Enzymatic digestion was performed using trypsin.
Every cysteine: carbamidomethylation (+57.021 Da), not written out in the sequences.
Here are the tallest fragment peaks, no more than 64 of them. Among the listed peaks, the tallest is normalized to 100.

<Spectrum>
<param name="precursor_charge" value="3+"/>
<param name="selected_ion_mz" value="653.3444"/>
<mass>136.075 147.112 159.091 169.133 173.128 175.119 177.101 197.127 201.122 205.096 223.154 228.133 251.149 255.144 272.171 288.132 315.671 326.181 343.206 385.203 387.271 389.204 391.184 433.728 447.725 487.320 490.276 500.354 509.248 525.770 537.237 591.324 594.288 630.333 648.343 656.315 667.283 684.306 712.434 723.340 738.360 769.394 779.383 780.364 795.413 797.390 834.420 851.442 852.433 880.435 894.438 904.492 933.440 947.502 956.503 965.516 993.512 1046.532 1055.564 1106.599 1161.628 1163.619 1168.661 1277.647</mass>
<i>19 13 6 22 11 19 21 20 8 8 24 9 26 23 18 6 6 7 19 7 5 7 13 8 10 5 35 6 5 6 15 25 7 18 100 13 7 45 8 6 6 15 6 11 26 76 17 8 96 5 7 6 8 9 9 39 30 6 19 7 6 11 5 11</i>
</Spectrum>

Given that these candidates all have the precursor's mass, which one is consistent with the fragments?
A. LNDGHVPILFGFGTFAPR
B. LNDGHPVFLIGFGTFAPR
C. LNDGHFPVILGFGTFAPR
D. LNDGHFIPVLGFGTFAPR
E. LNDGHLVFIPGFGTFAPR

D; LNDGHFIPVLGFGTFAPR.

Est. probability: 0.99
Peak annotations: {"648.343": "y6", "852.433": "y8", "797.390": "b7", "684.306": "b6", "965.516": "y9", "490.276": "y4", "993.512": "b9", "795.413": "y7", "591.324": "y5", "255.144": "y2-17", "169.133": "internal PV-28", "177.101": "internal GF-28", "197.127": "internal PV", "175.119": "y1", "343.206": "y3", "272.171": "y2", "630.333": "y6-18", "834.420": "y8-18", "769.394": "a7", "537.237": "b5", "656.315": "a6", "1163.619": "b11", "780.364": "b7-17", "447.725": "b8^2", "228.133": "b2", "947.502": "y9-18", "205.096": "internal GF", "326.181": "y3-17", "389.204": "y7-18^2", "667.283": "b6-17", "1106.599": "b10", "894.438": "b8", "779.383": "b7-18", "1161.628": "y11", "315.671": "y6-18^2", "509.248": "a5"}